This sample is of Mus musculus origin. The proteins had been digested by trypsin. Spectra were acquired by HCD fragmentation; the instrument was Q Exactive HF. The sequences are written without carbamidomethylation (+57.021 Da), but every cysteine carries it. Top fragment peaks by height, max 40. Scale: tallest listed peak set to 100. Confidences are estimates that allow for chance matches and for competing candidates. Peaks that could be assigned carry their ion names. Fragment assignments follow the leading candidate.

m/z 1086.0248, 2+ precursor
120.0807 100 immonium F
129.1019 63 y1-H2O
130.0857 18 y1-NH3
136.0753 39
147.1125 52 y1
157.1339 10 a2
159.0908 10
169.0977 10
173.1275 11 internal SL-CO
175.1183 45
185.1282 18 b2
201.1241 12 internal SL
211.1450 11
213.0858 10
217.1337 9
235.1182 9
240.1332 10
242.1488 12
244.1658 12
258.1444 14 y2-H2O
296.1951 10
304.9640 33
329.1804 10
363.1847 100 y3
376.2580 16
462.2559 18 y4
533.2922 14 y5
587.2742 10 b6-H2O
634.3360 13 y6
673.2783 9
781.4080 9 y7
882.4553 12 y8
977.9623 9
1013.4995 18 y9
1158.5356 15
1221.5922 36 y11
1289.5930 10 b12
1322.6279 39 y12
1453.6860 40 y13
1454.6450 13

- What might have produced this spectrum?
  LAFGESLMTHAMTFTAVSEK
Confidence: high

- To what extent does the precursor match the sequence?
  Theoretical m/z 1086.0292; mass error -4.1 ppm.

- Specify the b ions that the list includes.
  b2 and b12.

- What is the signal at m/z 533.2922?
  The peak at m/z 533.2922 is assigned to y5, which represents the last 5 residues (AVSEK), charge 1+.

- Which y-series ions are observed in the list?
  y1, y3, y4, y5, y6, y7, y8, y9, y11, y12 and y13.